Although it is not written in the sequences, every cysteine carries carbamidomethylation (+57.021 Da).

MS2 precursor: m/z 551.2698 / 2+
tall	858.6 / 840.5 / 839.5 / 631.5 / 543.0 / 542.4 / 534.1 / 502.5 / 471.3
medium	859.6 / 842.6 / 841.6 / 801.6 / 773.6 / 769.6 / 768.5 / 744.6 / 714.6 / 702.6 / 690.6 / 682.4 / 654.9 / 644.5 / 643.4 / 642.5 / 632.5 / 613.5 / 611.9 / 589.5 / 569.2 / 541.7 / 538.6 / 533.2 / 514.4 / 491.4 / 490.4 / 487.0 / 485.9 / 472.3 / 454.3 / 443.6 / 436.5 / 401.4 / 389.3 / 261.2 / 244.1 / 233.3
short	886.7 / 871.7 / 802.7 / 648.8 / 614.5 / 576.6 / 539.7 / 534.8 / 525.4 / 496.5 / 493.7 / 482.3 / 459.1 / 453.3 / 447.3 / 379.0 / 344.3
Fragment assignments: 261.2 -> y2, 447.3 -> y3, 534.1 -> y4, 631.5 -> y5, 744.6 -> y6, 801.6 -> y7, 401.4 -> y7^2+, 858.6 -> y8, 244.1 -> b2, 471.3 -> b5, 453.3 -> b5-H2O, 454.3 -> b5-NH3, 542.4 -> parent-H2O^2+, 472.3 -> b5 isotope, 632.5 -> y5 isotope, 802.7 -> y7 isotope, 859.6 -> y8 isotope
Call: DQGGLPSWNK, 0.99
Error: -0.0 ppm
Explained intensity: 36%
Observed mass: 1100.525 Da
Residues the ladder does not order: D1-Q2, N9-K10

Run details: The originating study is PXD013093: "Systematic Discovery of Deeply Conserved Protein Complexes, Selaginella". The material is from Selaginella moellendorffii. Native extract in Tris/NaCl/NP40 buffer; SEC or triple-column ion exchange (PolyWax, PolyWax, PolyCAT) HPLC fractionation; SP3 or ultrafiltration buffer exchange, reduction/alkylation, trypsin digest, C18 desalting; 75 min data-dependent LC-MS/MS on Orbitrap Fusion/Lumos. Enzyme: trypsin. Instrument used: Orbitrap Fusion Lumos. Fragment m/z values are accurate only to about 0.5.